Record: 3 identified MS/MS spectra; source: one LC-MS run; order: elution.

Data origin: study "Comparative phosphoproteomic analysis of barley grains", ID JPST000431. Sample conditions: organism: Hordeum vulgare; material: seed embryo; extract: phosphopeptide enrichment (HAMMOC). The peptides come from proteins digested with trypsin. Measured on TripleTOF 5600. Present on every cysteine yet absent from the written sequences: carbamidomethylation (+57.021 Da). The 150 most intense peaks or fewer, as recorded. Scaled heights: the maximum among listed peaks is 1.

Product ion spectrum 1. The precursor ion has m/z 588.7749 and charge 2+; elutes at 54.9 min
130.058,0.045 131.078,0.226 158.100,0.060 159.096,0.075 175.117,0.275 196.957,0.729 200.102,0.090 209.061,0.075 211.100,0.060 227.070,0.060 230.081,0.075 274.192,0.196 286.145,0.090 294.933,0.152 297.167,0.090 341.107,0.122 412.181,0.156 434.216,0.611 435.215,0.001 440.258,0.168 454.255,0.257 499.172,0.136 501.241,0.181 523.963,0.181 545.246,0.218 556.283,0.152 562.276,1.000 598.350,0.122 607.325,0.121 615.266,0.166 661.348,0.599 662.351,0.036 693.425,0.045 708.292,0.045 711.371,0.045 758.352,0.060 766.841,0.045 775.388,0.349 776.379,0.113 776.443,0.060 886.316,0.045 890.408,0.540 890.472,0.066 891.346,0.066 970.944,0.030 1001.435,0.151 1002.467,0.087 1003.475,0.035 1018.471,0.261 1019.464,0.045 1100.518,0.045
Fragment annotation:
175.117  y1
274.192  y2
434.216  y3
562.276  y4
661.348  y5
775.388  y6
890.408  y7
1018.471  y8
615.266  b6
545.246  y4-NH3
758.352  y6-NH3
1001.435  y8-NH3
499.172  b5-NH3
886.316  b8-NH3
200.102  internal AQ
435.215  y3 iso1
662.351  y5 iso1
What it could be:
- SAQDNVQCVR 99%
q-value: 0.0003
Precursor neutral mass: 1175.535 Da

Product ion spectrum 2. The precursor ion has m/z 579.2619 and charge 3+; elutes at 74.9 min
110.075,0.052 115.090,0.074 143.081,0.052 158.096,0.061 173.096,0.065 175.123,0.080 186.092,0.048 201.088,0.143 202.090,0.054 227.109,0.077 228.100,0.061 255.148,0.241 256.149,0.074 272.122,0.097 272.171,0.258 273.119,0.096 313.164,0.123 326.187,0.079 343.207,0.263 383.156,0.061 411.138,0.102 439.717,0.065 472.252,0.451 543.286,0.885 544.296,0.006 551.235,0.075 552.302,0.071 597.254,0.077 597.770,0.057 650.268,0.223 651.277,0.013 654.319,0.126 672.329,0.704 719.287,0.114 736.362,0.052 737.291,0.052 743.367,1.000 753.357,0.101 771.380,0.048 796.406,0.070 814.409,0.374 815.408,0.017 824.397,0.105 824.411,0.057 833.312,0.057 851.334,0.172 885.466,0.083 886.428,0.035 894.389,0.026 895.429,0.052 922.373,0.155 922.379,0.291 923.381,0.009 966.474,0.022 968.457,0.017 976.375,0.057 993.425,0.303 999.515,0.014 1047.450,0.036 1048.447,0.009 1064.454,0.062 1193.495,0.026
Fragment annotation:
272.171  y2
343.207  y3
472.252  y4
543.286  y5
672.329  y6
743.367  y7
814.409  y8
411.138  b3
650.268  b6
737.291  b7
851.334  b8
922.379  b9
993.425  b10
1064.454  b11
1193.495  b12
597.254  b12²⁺
255.148  y2-NH3
326.187  y3-NH3
654.319  y6-H2O
796.406  y8-H2O
227.109  b2-NH3
313.164  b3-H3PO4
719.287  b7-H2O
753.357  b8-H3PO4
824.397  b9-H3PO4
895.429  b10-H3PO4
976.375  b10-NH3
966.474  b11-H3PO4
143.081  internal AA
201.088  internal AE
272.122  internal AAE
273.119  internal ASN
256.149  y2-NH3 iso1
651.277  b6 iso1
815.408  y8 iso1
923.381  b9 iso1
What it could be:
- SRS(ph)PAASNAAAEAEAPR 90%
- S(ph)RSPAASNAAAEAEAPR 10%
The site of the modification is ambiguous.
Precursor neutral mass: 1734.764 Da

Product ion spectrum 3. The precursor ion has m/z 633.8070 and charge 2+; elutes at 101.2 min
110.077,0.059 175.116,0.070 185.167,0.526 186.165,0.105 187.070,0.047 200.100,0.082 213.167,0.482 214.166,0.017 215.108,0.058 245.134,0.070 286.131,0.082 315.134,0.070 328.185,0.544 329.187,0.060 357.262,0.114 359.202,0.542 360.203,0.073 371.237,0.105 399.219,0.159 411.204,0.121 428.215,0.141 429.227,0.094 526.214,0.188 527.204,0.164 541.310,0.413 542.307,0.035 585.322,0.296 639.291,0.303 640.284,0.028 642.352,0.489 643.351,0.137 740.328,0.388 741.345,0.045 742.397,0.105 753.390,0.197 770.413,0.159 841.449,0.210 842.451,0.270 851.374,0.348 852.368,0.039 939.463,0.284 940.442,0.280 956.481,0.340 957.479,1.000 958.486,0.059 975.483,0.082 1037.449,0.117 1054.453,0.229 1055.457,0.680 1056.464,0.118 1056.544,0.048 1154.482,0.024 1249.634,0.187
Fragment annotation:
175.116  y1
359.202  y3
639.291  y5
740.328  y6
1054.453  y9
328.185  b3
399.219  b4
428.215  y4-H3PO4
541.310  y5-H3PO4
642.352  y6-H3PO4
770.413  y7-H3PO4
851.374  y7-NH3
841.449  y8-H3PO4
956.481  y9-H3PO4
185.167  a2
187.070  internal DA
200.100  internal AQ
329.187  b3 iso1
360.203  y3 iso1
643.351  y6-H3PO4 iso1
What it could be:
- LVDAQTLS(ph)PSR 99%
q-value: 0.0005
Precursor neutral mass: 1265.599 Da